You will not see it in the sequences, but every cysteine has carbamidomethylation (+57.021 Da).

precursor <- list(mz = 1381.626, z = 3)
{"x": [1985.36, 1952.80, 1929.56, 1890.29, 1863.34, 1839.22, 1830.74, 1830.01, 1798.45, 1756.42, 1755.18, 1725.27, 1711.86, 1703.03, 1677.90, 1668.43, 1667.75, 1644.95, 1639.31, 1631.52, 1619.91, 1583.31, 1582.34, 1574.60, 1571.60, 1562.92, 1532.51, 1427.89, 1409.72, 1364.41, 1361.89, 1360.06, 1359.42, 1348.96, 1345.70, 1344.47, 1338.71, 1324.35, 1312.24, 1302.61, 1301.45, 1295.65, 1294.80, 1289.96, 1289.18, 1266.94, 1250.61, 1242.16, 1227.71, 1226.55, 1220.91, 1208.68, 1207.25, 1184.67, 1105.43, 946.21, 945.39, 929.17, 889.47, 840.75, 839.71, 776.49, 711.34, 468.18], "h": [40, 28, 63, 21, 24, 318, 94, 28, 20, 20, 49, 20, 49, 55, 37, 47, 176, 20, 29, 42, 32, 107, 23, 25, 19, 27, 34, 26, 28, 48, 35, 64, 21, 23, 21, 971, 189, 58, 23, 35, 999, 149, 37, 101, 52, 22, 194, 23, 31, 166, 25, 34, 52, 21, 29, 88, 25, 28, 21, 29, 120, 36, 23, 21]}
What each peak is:
mz,ion
776.49,y6
889.47,y7 +L
1677.90,y14
839.71,y14(2+)
1359.42,y23(2+)
1582.34,y27(2+)
1667.75,y29(2+) +GL
468.18,b4
Call: [Acetyl]-AEPQPASSGLTDETAFSCCSDPDPSTKDFLLQQTMLR (prob. 90%)
Mods: acetylation on the N-terminus
Molecular formula: C174H272N46O65S3
Calculated monoisotopic mass: 4141.8555 Da
Intensity explained: 9%
Bonds covered: 7 of 36
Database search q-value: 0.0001
From protein: Lactoylglutathione lyase (Glo1, Q9CPU0)
Location: 2-38
Protein's organism: Mus musculus
Order not fixed by the main ion series: A1-Q4, P5-S8, G9-L10, T11-T14, A15-D23, P24-L30, Q32-R37

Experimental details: This sample is of Mus musculus origin. The digesting enzyme was trypsin. Instrument of acquisition: LTQ Orbitrap Elite. Fragment tolerance: 0.5 m/z.